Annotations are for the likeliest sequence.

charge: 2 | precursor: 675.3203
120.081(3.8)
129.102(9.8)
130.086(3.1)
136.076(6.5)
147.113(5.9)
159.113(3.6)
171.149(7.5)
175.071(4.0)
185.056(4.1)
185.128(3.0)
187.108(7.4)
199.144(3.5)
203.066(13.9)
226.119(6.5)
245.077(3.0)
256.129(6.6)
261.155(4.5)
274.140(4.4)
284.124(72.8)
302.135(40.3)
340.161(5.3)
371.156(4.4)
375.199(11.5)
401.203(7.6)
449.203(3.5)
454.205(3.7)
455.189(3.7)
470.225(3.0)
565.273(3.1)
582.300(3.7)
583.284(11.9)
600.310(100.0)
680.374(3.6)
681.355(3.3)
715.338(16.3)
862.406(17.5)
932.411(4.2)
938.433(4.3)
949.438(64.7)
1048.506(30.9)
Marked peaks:
147.113: y1 +K
261.155: y2 +N
375.199: y3 +N
600.310: y5 +PQ
715.338: y6 +D
862.406: y7 +F
949.438: y8 +S
1048.506: y9 +V
203.066: b2 +DS
302.135: b3 +V
401.203: b4 +V
129.102: y1-H2O
130.086: y1-NH3
583.284: y5-NH3
932.411: y8-NH3
185.056: b2-H2O
284.124: b3-H2O
470.225: b5-H2O
175.071: a2
274.140: a3
159.113: int. SV-CO
171.149: int. VV-CO
187.108: int. SV
199.144: int. VV
226.119: int. PQ
340.161: int. PQN
449.203: int. VSFD
454.205: int. PQNN
455.189: int. DPQN
120.081: imm(F)
Top hit: DSVVSFDPQNNK
Estimated confidence: very high, 99%
Mass error: +0.1 ppm | Species: Sulfurospirillum multivorans | Residues whose order the peaks leave open: D1-S2, P8-Q9

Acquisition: Species in the dataset: Sulfurospirillum multivorans and Sulfurospirillum cavolei NBRC 109482. Recorded for this sample: material: cells; extract: crude extract, short SDS gel cleanup. Enzyme: trypsin. Fragment spectra were generated by HCD and measured on Orbitrap Fusion.